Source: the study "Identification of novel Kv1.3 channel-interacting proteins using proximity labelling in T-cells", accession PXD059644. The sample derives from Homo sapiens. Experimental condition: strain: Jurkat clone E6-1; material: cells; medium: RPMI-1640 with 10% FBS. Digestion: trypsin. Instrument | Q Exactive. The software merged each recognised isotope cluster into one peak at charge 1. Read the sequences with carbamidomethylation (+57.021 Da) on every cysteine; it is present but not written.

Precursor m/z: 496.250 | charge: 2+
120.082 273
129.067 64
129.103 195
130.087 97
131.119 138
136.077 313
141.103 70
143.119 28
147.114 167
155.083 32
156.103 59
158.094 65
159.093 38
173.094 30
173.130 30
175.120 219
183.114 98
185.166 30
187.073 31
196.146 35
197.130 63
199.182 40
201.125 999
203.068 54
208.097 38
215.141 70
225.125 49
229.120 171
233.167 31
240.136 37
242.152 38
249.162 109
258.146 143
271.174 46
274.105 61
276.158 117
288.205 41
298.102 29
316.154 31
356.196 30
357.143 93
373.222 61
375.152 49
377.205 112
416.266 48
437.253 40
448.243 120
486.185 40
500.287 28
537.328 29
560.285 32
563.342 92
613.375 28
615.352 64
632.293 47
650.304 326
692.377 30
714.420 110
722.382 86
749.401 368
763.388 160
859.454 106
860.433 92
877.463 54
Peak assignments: 147.114 [y_1], 276.158 [y_2], 377.205 [y_3], 448.243 [y_4], 650.304 [y_6], 763.388 [y_7], 229.120 [b_2], 129.103 [y_1-H2O], 130.087 [y_1-NH3], 258.146 [y_2-H2O], 632.293 [y_6-H2O], 859.454 [y_8-NH3], 201.125 [a_2], 274.105 [SDA internal], 316.154 [ISD internal], 375.152 [SDAT internal]
Assignment: DLISDATEK
ID confidence: 99%
Mods: none | Protein: Centrosome-associated protein 350 (CEP350, Q5VT06) | Position in protein: 2668-2676 | Observed mass: 990.485 Da | Order not shown by the fragments: D1-L2, S4-D5